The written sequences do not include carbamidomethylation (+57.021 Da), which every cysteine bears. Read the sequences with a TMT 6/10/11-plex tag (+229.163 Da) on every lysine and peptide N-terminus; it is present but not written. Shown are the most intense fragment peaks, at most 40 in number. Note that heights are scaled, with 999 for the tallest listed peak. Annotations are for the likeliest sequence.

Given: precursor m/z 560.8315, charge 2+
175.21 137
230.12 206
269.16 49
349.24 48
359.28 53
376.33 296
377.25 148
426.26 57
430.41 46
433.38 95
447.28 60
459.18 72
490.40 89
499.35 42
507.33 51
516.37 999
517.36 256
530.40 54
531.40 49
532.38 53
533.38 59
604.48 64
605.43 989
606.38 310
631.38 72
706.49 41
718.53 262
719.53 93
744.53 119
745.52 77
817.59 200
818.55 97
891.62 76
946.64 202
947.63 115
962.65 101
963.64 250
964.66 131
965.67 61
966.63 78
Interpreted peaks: y4 (516.37); b3 (605.43); b3 13C (606.38); b4 (718.53); y4 13C (517.36); b6 (946.64); b5 (817.59); y1 (175.21); y6 (744.53); b6 13C (947.63); b5 13C (818.55); b4 13C (719.53); b2 (490.40); y5 (631.38); a1 (349.24); y4-NH3 (499.35)
Ranked matches: {"FLDLVER": "near certain"}
Elemental formula: C49[13C]4H86N11[15N]O14
Precursor error: -0.6 ppm
Intensity explained: 64%
Backbone bonds with an ion: 6 of 6

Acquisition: Derived from Pelagomonas calceolata. The study examines how the marine pelagophyte Pelagomonas calceolata acclimates to combined iron and light limitation. Cultures grown at high or low light and iron replete, deplete, or iron-resupplied were sampled at day and night for TMT-labelled proteomics, pooled into five TMT 10-plex sets with internal reference channels and fractionated by high-pH chromatography. Recorded for this sample: strain: CCMP1756; material: cells; medium: Aquil synthetic seawater; mixed conditions: iron replete, deplete and resupply at high and low light, day and night, plus pooled reference; fraction: 3. The protease here was trypsin. Note that the data were acquired on LTQ Orbitrap Velos with CID fragmentation. The fragment scans are low resolution (about ±0.5 m/z).